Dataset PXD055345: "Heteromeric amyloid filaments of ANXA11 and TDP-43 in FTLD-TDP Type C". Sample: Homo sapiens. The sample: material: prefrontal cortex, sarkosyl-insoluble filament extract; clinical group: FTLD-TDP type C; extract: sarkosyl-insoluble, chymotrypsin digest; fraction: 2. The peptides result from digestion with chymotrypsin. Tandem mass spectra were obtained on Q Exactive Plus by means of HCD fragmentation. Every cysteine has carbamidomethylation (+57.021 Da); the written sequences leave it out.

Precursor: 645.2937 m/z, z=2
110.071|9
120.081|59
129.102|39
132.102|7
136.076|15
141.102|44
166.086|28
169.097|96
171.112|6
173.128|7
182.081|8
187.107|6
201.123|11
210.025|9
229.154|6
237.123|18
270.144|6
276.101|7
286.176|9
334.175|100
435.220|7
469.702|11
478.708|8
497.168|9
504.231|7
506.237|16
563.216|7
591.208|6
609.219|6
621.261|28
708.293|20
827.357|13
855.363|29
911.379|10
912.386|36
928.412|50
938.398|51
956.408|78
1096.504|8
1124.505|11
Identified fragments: 166.09 = y1; 237.12 = y2; 334.18 = y3; 435.22 = y4; 506.24 = b4; 621.26 = b5; 708.29 = b6; 855.36 = b7; 956.41 = b8; 478.71 = b8^2; 1124.51 = b10; 938.40 = b8-H2O; 469.70 = b8-H2O^2; 928.41 = a8; 1096.50 = a10; 141.10 = int. PA-CO; 169.10 = int. PA; 270.14 = int. TPA; 120.08 = immonium F; 136.08 = immonium Y
Suggested sequence: RYADDSFTPAF
Est. probability: 99%
Also possible: none found
Modifications: none | Theoretical neutral mass: 1288.5724 Da | Precursor mass error: +0.3 ppm | Matched intensity: 76% | Backbone bonds with an ion: 7 of 10 | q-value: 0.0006 | Precursor neutral mass: 1288.573 Da